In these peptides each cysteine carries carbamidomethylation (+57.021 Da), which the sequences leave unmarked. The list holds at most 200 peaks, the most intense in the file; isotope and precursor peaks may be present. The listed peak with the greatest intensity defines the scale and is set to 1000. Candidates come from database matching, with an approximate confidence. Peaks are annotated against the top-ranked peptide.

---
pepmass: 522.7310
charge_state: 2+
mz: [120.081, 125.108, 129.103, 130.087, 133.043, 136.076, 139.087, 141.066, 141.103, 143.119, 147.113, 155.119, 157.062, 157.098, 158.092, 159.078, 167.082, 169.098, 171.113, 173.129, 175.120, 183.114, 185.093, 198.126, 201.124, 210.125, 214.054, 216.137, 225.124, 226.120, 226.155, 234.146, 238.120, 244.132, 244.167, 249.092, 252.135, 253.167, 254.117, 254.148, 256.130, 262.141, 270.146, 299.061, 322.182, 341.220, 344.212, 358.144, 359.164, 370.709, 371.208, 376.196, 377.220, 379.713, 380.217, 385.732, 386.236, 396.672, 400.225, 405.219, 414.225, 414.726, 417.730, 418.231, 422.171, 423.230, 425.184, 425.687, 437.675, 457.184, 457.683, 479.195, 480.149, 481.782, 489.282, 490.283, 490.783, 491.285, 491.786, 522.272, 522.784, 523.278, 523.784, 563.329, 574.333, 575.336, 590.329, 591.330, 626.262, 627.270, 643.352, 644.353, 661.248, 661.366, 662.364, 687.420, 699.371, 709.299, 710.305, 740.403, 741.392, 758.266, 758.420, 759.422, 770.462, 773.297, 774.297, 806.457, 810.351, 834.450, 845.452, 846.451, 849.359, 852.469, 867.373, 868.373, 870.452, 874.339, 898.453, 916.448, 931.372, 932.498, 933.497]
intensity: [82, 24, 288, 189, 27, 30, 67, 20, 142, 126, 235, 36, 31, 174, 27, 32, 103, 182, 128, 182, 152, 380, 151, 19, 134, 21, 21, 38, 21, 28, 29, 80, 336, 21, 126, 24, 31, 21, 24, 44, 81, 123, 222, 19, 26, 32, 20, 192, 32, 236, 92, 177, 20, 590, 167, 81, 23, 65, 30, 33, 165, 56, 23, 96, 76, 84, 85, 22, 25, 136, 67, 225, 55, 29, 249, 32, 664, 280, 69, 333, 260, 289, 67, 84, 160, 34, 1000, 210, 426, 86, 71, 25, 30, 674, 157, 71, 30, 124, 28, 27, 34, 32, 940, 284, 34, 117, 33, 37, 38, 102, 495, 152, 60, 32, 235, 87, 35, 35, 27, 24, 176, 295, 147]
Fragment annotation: y1 at 147.113, y2 at 262.141, y3 at 422.171, y4 at 479.195, y5 at 626.262, y6 at 773.297, y7 at 874.339, y7++ at 437.675, y8 at 931.372, b2 at 171.113, y1-H2O at 129.103, y1-NH3 at 130.087, y2-H2O at 244.132, y6-CH4SO at 709.299, y7-CH4SO at 810.351, y8-CH4SO at 867.373, y8-H2O++ at 457.184, b3-H2O at 254.148, a2 at 143.119, a3 at 244.167, F immonium at 120.081, C(cam) immonium at 133.043, y8-H2O++ M+1 at 457.683, y5 M+1 at 627.270, y6-CH4SO M+1 at 710.305, y6 M+1 at 774.297, y8-CH4SO M+1 at 868.373
Shortlist:
- LGTM(+15.99)FGCDK (high)
Mods: oxidation on M4; Theoretical neutral mass: 1043.4416 Da; Precursor mass error: +5.6 ppm; Matched intensity: 20%; Backbone bonds with an ion: 8 of 8; Observed mass: 1043.447 Da; Order not shown by the fragments: none

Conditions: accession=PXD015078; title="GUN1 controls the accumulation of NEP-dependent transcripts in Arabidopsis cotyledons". The sample derives from Arabidopsis thaliana. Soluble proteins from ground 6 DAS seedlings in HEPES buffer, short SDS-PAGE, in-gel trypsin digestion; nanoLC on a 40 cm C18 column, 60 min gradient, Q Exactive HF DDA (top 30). Conditions of this sample: strain: Col-0; genotype: wild type; material: seedlings (cotyledons); treatment: none (no lincomycin); time: 6 days after sowing; extract: soluble protein fraction. The peptides result from digestion with trypsin.